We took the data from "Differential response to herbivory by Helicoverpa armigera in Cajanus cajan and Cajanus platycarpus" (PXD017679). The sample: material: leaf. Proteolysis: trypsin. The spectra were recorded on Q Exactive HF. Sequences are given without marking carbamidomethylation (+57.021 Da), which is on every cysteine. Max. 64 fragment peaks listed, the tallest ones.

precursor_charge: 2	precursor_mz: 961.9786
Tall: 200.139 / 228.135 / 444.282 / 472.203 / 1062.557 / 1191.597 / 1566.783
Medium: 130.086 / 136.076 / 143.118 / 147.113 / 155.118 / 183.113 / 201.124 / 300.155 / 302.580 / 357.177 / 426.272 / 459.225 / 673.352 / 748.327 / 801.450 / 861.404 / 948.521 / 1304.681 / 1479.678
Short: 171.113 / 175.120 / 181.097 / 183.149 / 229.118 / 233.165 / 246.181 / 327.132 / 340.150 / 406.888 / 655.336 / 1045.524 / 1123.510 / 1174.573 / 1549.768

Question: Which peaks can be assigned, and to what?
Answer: {"y1-NH3": 130.09, "y1": 147.11, "TV-H2O internal": 183.11, "a2": 200.14, "TV internal": 201.12, "b2": 228.14, "y2": 246.18, "NDP internal": 327.13, "b3-NH3": 340.15, "b3": 357.18, "y4-H2O": 426.27, "y4": 444.28, "b4": 472.20, "y6-H2O": 655.34, "y6": 673.35, "y7": 801.45, "b7": 861.40, "y8": 948.52, "y9-NH3": 1045.52, "y9": 1062.56, "y10-NH3": 1174.57, "y10": 1191.60, "y11": 1304.68, "b12": 1479.68, "y13-NH3": 1549.77, "y13": 1566.78}

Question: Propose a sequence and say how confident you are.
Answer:
* NLEDFLENFKNDPTVK (prob. 99%)